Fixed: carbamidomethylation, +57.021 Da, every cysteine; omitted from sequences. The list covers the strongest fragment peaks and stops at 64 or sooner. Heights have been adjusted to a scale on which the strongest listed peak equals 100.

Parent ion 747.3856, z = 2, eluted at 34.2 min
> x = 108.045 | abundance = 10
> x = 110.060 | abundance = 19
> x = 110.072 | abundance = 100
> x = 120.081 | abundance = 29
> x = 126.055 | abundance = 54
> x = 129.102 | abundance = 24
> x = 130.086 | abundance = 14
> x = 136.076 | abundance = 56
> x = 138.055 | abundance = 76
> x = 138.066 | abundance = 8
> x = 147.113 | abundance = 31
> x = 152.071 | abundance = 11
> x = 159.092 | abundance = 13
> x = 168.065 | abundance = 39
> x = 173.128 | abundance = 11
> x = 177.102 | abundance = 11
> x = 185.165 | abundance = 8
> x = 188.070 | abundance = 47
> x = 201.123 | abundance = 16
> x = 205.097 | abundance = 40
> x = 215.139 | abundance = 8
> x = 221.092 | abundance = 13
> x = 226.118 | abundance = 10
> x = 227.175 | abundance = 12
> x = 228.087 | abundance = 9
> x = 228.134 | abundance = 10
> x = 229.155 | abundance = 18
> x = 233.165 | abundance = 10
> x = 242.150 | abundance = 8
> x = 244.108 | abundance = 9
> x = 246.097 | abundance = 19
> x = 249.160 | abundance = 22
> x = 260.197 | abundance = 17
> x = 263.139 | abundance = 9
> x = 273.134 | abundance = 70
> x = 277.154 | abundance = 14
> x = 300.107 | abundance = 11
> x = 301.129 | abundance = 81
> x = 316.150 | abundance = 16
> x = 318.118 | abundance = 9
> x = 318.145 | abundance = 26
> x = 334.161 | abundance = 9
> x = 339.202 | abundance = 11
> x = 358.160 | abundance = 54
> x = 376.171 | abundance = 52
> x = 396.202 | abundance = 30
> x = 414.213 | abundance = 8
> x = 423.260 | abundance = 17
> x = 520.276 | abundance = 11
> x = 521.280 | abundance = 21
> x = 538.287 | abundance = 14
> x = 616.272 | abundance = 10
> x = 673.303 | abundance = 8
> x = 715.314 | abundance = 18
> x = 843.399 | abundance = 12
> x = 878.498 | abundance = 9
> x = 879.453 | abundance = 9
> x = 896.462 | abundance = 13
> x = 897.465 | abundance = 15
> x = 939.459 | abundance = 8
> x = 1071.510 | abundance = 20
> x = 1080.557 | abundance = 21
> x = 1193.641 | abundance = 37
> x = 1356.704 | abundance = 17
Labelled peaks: y1 at 147.113 | y2 at 260.197 | y3 at 423.260 | y4 at 538.287 | y7 at 878.498 | y9 at 1080.557 | y10 at 1193.641 | y11 at 1356.704 | b2 at 301.129 | b3 at 414.213 | b5 at 616.272 | b7 at 843.399 | b9 at 1071.510 | y1-H2O at 129.102 | y1-NH3 at 130.086 | y4-H2O at 520.276 | b3-H2O at 396.202 | b8-NH3 at 939.459 | a2 at 273.134 | internal-LS-CO at 173.128 | internal-LS at 201.123 | internal-LN at 228.134 | internal-YL-CO at 249.160 | internal-YL at 277.154 | internal-LSD at 316.150 | imm(H) at 110.072 | imm(Y) at 136.076
Leading candidate: HYLSDLNIDYLK [99%]
PTMs: none | Theoretical neutral mass: 1492.7562 Da | Precursor mass error: +0.3 ppm | Backbone bonds with an ion: 9 of 11 | Measured neutral mass: 1492.757 Da

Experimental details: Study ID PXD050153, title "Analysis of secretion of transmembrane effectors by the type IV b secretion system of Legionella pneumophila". The sample is from Legionella pneumophila. Peptides were produced with trypsin as the protease. Acquisition: HCD on Q Exactive.